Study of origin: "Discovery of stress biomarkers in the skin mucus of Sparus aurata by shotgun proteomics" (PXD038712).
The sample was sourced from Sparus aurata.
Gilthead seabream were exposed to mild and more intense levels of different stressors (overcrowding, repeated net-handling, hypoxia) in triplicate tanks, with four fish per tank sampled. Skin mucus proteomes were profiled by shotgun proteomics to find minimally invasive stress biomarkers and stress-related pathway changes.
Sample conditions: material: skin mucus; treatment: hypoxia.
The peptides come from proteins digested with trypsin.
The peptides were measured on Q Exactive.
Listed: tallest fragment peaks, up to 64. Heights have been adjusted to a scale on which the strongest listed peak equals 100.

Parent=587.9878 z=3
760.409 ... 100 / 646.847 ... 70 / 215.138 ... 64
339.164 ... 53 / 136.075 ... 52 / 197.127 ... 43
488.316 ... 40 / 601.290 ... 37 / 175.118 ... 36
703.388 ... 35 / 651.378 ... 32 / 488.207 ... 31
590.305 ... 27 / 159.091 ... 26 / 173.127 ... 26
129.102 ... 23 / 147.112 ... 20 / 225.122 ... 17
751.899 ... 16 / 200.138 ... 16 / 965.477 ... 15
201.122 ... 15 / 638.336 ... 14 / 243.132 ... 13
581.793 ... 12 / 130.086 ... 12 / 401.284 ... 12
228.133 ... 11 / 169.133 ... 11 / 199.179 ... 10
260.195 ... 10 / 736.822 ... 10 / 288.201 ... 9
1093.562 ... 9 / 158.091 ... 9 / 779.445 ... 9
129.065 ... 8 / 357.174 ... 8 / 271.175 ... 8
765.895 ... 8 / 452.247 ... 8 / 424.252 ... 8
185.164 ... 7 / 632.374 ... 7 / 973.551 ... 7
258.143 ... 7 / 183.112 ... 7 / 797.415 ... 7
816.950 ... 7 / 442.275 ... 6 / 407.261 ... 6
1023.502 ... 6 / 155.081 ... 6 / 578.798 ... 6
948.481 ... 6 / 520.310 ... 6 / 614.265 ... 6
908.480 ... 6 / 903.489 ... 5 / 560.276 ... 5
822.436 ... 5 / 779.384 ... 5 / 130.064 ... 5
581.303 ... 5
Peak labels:
- 175.118: y1
- 288.201: y2
- 401.284: y3
- 488.316: y4
- 651.378: y5
- 908.480: y7
- 1023.502: y8
- 590.305: y9++
- 646.847: y10++
- 703.388: y11++
- 760.409: y12++
- 816.950: y13++
- 243.132: b2
- 357.174: b3
- 158.091: y1-NH3
- 271.175: y2-NH3
- 581.303: y9-H2O++
- 581.793: y9-NH3++
- 638.336: y10-NH3++
- 751.899: y12-NH3++
- 225.122: b2-H2O
- 339.164: b3-H2O
- 452.247: b4-H2O
- 1093.562: b9-H2O
- 215.138: a2
- 173.127: int SL-CO
- 183.112: int SL-H2O
- 200.138: int LN-CO
- 201.122: int SL
- 228.133: int LN
- 136.075: Imm-Y
Leading candidate: ELNLIRDEQYSLLR
Confidence: 99%
Chemical formula: C77H128N22O25
Monoisotopic mass: 1760.9421 Da
Bond coverage: 12 of 13
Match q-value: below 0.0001
Measured neutral mass: 1760.942 Da
Residues the ladder does not order: E8-Q9